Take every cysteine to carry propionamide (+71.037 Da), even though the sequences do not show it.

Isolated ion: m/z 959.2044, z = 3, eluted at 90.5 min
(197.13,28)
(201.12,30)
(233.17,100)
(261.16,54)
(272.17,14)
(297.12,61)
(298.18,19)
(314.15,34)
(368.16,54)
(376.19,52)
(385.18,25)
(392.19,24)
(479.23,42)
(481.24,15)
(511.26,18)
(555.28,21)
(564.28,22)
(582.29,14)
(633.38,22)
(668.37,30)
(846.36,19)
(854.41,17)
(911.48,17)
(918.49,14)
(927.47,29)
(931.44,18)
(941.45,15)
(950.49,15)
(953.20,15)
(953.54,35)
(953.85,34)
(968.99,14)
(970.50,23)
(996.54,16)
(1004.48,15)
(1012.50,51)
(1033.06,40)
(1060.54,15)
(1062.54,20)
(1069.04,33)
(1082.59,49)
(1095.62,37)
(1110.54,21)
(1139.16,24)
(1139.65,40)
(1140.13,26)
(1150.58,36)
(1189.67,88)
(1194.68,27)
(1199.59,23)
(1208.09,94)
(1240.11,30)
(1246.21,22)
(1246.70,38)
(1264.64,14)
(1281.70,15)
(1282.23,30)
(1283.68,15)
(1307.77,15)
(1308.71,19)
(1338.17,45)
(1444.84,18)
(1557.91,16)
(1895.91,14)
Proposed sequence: QGQAITLVTQYDIHLVHAIEEQIKK
Est. probability: 0.90
Mods: none; Explained intensity: 33%; Bonds covered: 11 of 24; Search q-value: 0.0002; Organism: Homo sapiens
Peak assignments: 1095.62 [y9] | 1194.68 [y10] | 1307.77 [y11] | 1444.84 [y12] | 1557.91 [y13] | 918.49 [y15²⁺] | 1033.06 [y17²⁺] | 1082.59 [y18²⁺] | 1189.67 [y20²⁺] | 1246.21 [y21²⁺] | 1281.70 [y22²⁺] | 314.15 [b3] | 385.18 [b4] | 297.12 [b3-NH3] | 368.16 [b4-NH3] | 481.24 [b5-NH3] | 582.29 [b6-NH3] | 953.20 [parent-H2O³⁺] | 953.54 [parent-NH3³⁺] | 1246.70 [y21²⁺ iso1]

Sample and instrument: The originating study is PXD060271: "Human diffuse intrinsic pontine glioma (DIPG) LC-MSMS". Species sampled: Homo sapiens. The peptides come from proteins digested with trypsin. Acquired on Q Exactive HF with HCD.